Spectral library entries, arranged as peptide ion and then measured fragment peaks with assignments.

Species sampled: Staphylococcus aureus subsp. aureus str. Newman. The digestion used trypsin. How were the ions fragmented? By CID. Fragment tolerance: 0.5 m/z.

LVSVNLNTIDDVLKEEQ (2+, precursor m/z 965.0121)
533.29 70 y4
596.40 45
646.44 51 y5
721.75 22
777.43 22
778.31 23
785.81 29
806.67 21 y14-H2O++
827.58 34 b15++
833.64 34
841.16 35
850.30 35
858.84 47
860.44 37 y7
866.52 31
878.84 29
882.83 38
883.63 50
888.26 25
889.07 26
890.17 20
892.14 87 b16++
893.52 27
906.07 24
907.53 25
913.72 20
922.74 23
927.66 20
928.84 28
934.09 24
936.59 43 b9-H2O
937.57 25
938.33 44
943.14 33
943.95 25
946.60 76
947.50 49
948.40 47
949.54 30
952.91 26
975.52 42 y8
1004.24 27
1005.21 28
1088.59 48 y9
1111.82 42
1163.87 20
1166.83 27
1182.92 55
1189.78 35 y10
1220.71 33
1265.74 30 b12-H2O
1267.67 26
1277.64 44
1283.99 26
1303.74 100 y11
1323.31 20
1339.98 31
1378.89 38
1396.85 46 b13
1416.85 30 y12
1524.84 29 b14
1530.86 75 y13
1653.99 38 b15
1783.03 49 b16
Reliability: firm

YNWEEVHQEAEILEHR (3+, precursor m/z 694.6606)
233.10 2
261.14 2 b2-NH3
278.17 6 b2
312.20 4 y2
441.26 4 y3
464.30 3 b3
554.35 10 y4
555.28 2 y4 isotope
576.33 2
596.57 3
602.53 10 y14+++
608.54 2
623.44 2
631.49 11 y10++
640.52 6
643.77 3 b10++
663.20 2
664.16 2
667.25 7
668.49 4
672.61 2
673.53 4
677.30 6
680.00 5
681.11 8 y11++
682.20 3
683.29 13
685.60 9
708.67 4
736.57 3
745.64 16 y12++
756.61 2
764.74 3
777.19 2
792.15 2
796.55 5 y6
801.21 8 y13-H2O++
804.50 2
810.06 30 y13++
810.92 6
834.49 3
855.83 2
856.61 3
857.50 3
858.64 3
861.80 2
867.76 4
868.59 2
893.89 3
894.80 4
903.20 100 y14++
903.97 22
911.69 2
920.75 12
921.48 5
928.80 3
929.61 2
954.99 3
959.94 7 y15++
960.73 8
965.69 8
966.55 3
1173.68 3
1174.70 2
Reliability: firm

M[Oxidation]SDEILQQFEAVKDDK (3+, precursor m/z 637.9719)
262.11 10 y2
458.35 5
531.65 5
540.41 7 y9++
574.39 6
575.44 8
583.12 11
585.27 5
586.90 6
592.30 8 b5
593.32 6
595.57 18
596.42 6
601.50 14
602.70 8
604.37 19 y5
605.15 9
606.44 5
610.80 24
611.64 6
616.73 100
617.58 8
620.21 21
621.29 5
622.31 12
623.39 14
625.98 18
626.73 10
628.63 24
629.48 13
643.66 5
661.01 51 y11++
675.54 8 y6
700.66 5
701.41 6
717.61 37 y12++
721.64 5
726.61 7
745.25 7
757.26 6
764.60 6
770.74 9
772.91 6
778.14 7
782.09 22 y13++
783.91 7
794.27 5
804.48 5 y7
811.59 6
817.11 23 b14-H2O++
826.06 25 b14++
827.18 7
834.83 5
835.70 21
836.57 6
839.69 53 y14++
845.37 6
857.20 5
874.25 12
875.32 5
882.91 15 y15++
883.55 13
888.29 37
1025.67 5
Reliability: firm

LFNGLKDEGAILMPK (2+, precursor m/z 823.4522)
244.18 23 y2
331.26 9
375.16 20 y3 or b3
387.22 11
500.18 8
528.37 7 b5-NH3
545.25 10 b5
579.71 8 b11++
627.04 9
632.64 8
636.28 13
662.42 16
676.10 9
684.83 7
693.60 41 y13++
715.77 11
727.42 12
729.19 17
730.40 11
737.03 11
738.12 11
751.57 9
754.55 8
767.09 15 y14++
770.70 11
774.11 8
781.19 15
788.40 23 b7
789.43 8 b7 isotope
792.09 8
795.31 8
796.76 14
801.14 18
805.27 23
806.17 21
808.19 14
814.14 30
815.01 26
840.49 8 y8-H2O
858.57 25 y8
875.61 8
900.46 10 b8-NH3
917.52 17 b8
973.57 58 y9
974.64 13 y9 isotope
988.59 8
1027.73 9
1028.64 12 b10-NH3
1045.61 24 b10
1101.68 38 y10
1102.68 15 y10 isotope
1142.66 13
1148.63 22
1158.68 28 b11
1159.74 8 b11 isotope
1214.75 13 y11
1271.70 44 y12
1272.75 17 y12 isotope
1289.76 9
1298.63 9
1315.60 16
1385.84 22 y13
1402.80 100 b13
1403.78 38 b13 isotope
Reliability: firm

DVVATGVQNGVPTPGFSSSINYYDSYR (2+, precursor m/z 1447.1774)
525.30 2 b6-H2O
608.76 2
642.42 2 b7
703.41 2 y5
752.44 2 b8-H2O
866.44 4
878.55 2
884.80 3
908.64 2
912.59 2
923.54 2 b10-H2O
941.75 5
980.51 9 y7
981.37 3 y7 isotope
995.65 2
1005.65 5 y18++
1006.61 3
1022.65 17 b11-H2O
1023.61 8
1024.95 2
1040.52 15 b11
1041.67 6 b11 isotope
1093.69 2 y8
1126.53 3 y20++
1127.42 3
1180.74 2 y9
1181.66 4
1202.76 2
1204.97 2
1220.71 2 b13-H2O
1221.69 3 b13-NH3
1238.84 7 b13
1246.75 2
1255.21 2 y23++
1268.87 3
1283.12 2
1290.80 6 y24++
1291.44 4
1303.28 2
1354.71 7 y11
1355.73 4 y11 isotope
1382.06 3
1404.11 2
1409.74 2
1412.46 2
1429.93 8
1430.74 2
1539.83 2 b16
1540.76 2
1559.70 3
1627.01 2 b17
1655.87 39 y14
1656.79 25 y14 isotope
1757.85 2
1835.99 5 y16-H2O
1836.94 6 y16-NH3
1854.02 100 y16
1854.98 64 y16 isotope
1896.85 4
1907.64 2
1914.07 5 b20
1915.02 4 b20 isotope
1952.89 3 y17
1953.80 2 y17 isotope
Reliability: good